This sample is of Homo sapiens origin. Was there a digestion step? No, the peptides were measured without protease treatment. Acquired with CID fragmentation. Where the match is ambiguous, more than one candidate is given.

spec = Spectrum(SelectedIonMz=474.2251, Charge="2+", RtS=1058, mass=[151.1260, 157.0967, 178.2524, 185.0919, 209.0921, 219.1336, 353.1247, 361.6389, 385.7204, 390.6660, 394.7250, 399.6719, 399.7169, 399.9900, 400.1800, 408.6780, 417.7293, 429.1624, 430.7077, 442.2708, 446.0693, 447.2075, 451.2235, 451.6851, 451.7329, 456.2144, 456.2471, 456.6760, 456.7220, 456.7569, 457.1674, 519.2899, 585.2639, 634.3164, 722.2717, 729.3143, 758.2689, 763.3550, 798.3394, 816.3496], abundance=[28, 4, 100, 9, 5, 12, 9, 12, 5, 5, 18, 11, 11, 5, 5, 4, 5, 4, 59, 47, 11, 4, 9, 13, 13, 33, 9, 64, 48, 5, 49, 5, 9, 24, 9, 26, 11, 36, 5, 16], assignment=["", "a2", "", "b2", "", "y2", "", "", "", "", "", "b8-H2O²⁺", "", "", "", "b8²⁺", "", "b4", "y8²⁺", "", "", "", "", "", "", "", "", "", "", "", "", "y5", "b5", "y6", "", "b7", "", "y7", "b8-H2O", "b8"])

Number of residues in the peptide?
The peptide has 9 residues.

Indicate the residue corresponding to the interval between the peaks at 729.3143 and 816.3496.
The residue mass of serine (S) is 87.0320, which matches the gap of 87.0353.

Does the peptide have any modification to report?
No reportable modification.

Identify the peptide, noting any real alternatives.
- SPEDRGSSL [99%]

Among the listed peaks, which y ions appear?
y2, y5, y6, y7 and y8.

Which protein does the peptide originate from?
Protein phosphatase Slingshot homolog 2 (SSH2, Q76I76), residues 1099 to 1107.